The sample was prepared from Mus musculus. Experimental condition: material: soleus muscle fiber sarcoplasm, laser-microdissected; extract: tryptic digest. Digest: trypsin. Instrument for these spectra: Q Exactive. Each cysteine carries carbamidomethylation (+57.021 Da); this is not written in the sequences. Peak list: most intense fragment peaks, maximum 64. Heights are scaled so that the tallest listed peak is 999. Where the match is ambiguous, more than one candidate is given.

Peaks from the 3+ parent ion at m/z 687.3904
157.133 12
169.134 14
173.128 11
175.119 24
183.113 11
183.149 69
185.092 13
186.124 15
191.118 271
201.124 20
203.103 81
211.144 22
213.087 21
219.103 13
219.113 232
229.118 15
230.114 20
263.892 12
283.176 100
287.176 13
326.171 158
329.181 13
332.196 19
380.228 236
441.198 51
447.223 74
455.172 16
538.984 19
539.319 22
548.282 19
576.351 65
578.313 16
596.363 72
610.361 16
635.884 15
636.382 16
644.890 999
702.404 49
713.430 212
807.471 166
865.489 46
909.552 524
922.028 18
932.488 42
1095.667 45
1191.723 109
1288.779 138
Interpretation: FALDPIDPPGKPVPLNITR, almost certain, 99%
Modified residues: none
Monoisotopic mass: 2059.1466 Da
Precursor error: +1.3 ppm
Matched intensity: 90%
Observed mass: 2059.149 Da
Residues the ladder does not order: F1-A2, P5-I6, P9-K11, P12-V13, P14-T18
Annotation: y1 175.119 | int PI-CO 183.149 | int DP-CO 185.092 | y3-H2O++ 186.124 | a2 191.118 | int LD-CO 201.124 | int PI 211.144 | int DP 213.087 | b2 219.113 | int LD 229.118 | int PGK 283.176 | int LDP 326.171 | int NIT 329.181 | b3 332.196 | int PPGK 380.228 | int DPID 441.198 | b4 447.223 | y10-NH3++ 539.319 | int PPGKPV 576.351 | y11++ 596.363 | y12-H2O++ 635.884 | y12-NH3++ 636.382 | y12++ 644.890 | y13++ 702.404 | y6 713.430 | y15++ 807.471 | y8 909.552 | y11 1191.723 | y12 1288.779